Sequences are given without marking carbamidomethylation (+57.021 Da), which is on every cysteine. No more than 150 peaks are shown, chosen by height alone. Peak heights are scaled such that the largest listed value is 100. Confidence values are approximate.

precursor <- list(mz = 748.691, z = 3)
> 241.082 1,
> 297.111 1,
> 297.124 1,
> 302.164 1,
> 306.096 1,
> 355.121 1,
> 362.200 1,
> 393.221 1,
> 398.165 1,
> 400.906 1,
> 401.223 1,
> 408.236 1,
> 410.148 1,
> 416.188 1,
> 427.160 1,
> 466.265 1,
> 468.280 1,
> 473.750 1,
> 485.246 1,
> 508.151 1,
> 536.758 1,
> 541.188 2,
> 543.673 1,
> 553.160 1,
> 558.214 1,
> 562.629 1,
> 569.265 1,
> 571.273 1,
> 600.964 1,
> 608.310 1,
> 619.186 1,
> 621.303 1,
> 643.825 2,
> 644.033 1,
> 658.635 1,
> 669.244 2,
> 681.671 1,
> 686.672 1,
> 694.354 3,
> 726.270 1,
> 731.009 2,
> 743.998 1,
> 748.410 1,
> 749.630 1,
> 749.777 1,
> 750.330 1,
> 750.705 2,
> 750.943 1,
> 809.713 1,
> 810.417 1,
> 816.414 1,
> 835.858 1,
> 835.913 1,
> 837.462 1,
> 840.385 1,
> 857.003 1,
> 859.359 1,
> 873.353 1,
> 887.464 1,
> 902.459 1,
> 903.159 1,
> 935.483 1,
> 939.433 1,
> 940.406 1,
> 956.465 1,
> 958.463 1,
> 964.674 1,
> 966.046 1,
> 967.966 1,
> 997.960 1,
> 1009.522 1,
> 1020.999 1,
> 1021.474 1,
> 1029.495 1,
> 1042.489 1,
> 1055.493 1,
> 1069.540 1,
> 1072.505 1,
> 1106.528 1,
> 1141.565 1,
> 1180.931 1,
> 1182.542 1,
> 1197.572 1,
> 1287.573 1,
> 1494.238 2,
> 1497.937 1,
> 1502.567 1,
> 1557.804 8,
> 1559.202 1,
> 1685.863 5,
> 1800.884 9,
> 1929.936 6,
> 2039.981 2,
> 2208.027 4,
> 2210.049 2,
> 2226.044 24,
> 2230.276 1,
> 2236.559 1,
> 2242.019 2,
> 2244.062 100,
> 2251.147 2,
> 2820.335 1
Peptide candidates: {"EGQEDQGLTK(hib)DFSNSPLHR": 0.35}
Precursor neutral mass: 2243.051 Da
Peak identities:
ion	m/z
y6++	362.200
y7	810.417
y9++	536.758
y10++	643.825
y11++	694.354
y13	1557.804
y14	1685.863
y15	1800.884
y16	1929.936
y17++	1029.495
y17+++	686.672
b11	1287.573
y3-NH3	408.236
y9-NH3	1055.493
y16-H2O++	956.465
y17-H2O	2039.981
y17-NH3++	1020.999
b3-H2O	297.124
b5-H2O	541.188
b6-H2O	669.244
b7-H2O	726.270
b9-H2O	940.406
p	2244.062

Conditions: Biological source: Mus musculus. Experimental condition: material: kidney. Enzyme: trypsin. Acquired on timsTOF Pro. Processing: isotope clusters collapsed and converted to charge 1; other peaks left as measured.